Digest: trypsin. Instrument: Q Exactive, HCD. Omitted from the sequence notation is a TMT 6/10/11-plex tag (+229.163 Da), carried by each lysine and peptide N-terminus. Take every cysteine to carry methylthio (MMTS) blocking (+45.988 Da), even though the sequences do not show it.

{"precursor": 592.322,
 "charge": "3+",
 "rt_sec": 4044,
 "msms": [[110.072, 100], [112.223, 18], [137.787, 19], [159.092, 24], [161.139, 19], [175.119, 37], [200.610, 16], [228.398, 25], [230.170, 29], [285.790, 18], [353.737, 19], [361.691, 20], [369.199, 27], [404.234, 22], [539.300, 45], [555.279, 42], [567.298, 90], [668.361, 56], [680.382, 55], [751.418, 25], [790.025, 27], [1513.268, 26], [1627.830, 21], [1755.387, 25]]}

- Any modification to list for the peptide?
  None.

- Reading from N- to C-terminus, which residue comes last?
  It is arginine (R).

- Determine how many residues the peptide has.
  The peptide has 13 residues.

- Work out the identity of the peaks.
  y1 175.119
y3 369.199
y4 555.279
y5 668.361
b2 404.234
b3 567.298
b4 680.382
b5 751.418
a3 539.300
immonium H 110.072
immonium W 159.092
intact tag 230.170

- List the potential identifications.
  #1 SSYLANEILWGHR: firm, 99%

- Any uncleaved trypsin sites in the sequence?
  The peptide contains none.